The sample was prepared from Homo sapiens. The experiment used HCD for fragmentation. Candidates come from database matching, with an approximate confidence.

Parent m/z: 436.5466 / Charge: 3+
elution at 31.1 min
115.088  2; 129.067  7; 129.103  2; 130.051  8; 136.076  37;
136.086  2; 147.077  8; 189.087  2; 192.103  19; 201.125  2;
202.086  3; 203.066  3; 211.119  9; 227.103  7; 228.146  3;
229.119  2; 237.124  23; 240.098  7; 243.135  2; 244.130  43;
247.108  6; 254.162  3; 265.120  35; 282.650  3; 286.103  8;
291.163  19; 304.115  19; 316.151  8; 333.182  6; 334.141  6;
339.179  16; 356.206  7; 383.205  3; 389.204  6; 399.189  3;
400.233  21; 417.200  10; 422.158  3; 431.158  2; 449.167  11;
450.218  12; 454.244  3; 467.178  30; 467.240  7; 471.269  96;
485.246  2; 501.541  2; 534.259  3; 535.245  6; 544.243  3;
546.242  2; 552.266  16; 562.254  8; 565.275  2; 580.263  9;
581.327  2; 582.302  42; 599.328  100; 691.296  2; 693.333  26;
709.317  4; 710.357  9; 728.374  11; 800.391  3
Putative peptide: YTSDLEQARPQ
Confidence in the match: almost certain
Calculated monoisotopic mass: 1306.6153 Da | Matched intensity: 78% | Protein: Epsin-3 (EPN3, Q9H201) | Residues: 195-205 | Protein's organism: Homo sapiens | Residues the ladder does not order: Y1-T2, S3-D4
Ion assignments:
129.067  y1-18
130.051  y1-17
136.076  Imm-Y
147.077  y1
189.087  internal-TS
201.125  internal-DL-28
203.066  internal-SD
227.103  y2-17
228.146  internal-AR
229.119  internal-DL
237.124  a2
243.135  internal-LE
244.130  y2
247.108  b2-18
254.162  internal-RP
265.120  b2
286.103  internal-TSD-18
304.115  internal-TSD
316.151  internal-SDL
334.141  b3-18
356.206  internal-QAR
383.205  y3-17
400.233  y3
417.200  internal-TSDL
449.167  b4-18
454.244  y4-17
467.178  b4
471.269  y4
485.246  internal-EQAR
552.266  a5
562.254  b5-18
580.263  b5
582.302  y5-17
599.328  y5
691.296  b6-18
710.357  y6-18
728.374  y6